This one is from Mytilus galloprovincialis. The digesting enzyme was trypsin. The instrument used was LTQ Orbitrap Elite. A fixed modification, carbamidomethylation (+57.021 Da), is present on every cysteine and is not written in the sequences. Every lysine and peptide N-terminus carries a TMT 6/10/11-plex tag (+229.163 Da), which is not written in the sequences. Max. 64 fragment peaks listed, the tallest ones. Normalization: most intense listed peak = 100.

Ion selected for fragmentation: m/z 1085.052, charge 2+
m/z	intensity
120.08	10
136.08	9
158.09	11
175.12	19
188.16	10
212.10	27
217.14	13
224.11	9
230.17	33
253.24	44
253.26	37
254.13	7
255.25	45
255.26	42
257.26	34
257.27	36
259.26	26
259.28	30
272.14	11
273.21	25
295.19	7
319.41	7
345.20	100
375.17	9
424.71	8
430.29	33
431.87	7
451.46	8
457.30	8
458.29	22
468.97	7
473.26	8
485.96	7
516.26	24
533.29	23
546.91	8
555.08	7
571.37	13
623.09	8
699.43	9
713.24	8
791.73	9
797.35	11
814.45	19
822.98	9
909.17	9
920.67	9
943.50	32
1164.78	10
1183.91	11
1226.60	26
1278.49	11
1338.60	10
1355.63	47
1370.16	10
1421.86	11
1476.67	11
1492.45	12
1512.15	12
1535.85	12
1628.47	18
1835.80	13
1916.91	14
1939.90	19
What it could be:
1. DIIQDEPNYFTAPFNR - 90%
Elemental formula: C96[13C]4H146N23[15N]O30
Backbone bonds with an ion: 8 of 15
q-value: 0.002
Protein: Anoctamin (MGAL_10B007630, A0A8B6D6T7)
Location: 240-255
Species: Mytilus galloprovincialis
Order taken from the database: P7-A12, P13-N15
Marked peaks:
120.08  imm F
136.08  imm Y
158.09  y1-NH3
175.12  y1
230.17  whole tag
272.14  y2-NH3
345.20  b1
375.17  internal PNY
430.29  a2
458.29  b2
516.26  y4-NH3
533.29  y4
571.37  b3
699.43  b4
814.45  b5
943.50  b6
1226.60  y10